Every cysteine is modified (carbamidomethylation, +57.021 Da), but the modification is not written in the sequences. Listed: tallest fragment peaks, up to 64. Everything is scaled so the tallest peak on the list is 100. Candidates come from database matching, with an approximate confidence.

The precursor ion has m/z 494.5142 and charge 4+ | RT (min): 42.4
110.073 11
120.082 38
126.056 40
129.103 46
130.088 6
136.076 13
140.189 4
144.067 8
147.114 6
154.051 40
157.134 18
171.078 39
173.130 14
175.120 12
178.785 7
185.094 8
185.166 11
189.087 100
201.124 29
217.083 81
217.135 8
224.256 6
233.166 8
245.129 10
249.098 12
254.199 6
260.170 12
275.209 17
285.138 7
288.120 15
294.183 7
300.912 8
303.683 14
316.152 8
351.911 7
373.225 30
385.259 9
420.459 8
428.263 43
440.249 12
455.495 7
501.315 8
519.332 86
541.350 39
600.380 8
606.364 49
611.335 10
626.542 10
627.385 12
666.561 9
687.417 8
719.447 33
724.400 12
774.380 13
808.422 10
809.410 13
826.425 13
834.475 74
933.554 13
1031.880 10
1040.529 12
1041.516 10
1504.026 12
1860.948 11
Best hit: SEALQHFQTVDLSPFKK (near certain, 99%)
Modifications: none; Molecular formula: C90H139N23O27; Precursor mass error: +3.3 ppm; Intensity explained: 57%; Cleavages seen: 9 of 16; From protein: ELMO domain-containing protein 3 (ELMOD3, Q96FG2); Measured neutral mass: 1974.028 Da; Stretches of unproven order: S1-E2, L4-T9, P14-F15
Assigned peaks: 147.114 is y1, 275.209 is y2, 519.332 is y4, 260.170 is y4^2, 606.364 is y5, 303.683 is y5^2, 719.447 is y6, 834.475 is y7, 933.554 is y8, 217.083 is b2, 288.120 is b3, 129.103 is y1-H2O, 130.088 is y1-NH3, 189.087 is a2, 173.130 is internal TV-CO, 185.094 is internal SP, 201.124 is internal TV, 217.135 is internal PF-CO, 245.129 is internal PF, 285.138 is internal HF, 316.152 is internal TVD, 373.225 is internal PFK, 110.073 is imm H, 120.082 is imm F

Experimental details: Sample origin: Homo sapiens. Note that fragmentation was by HCD.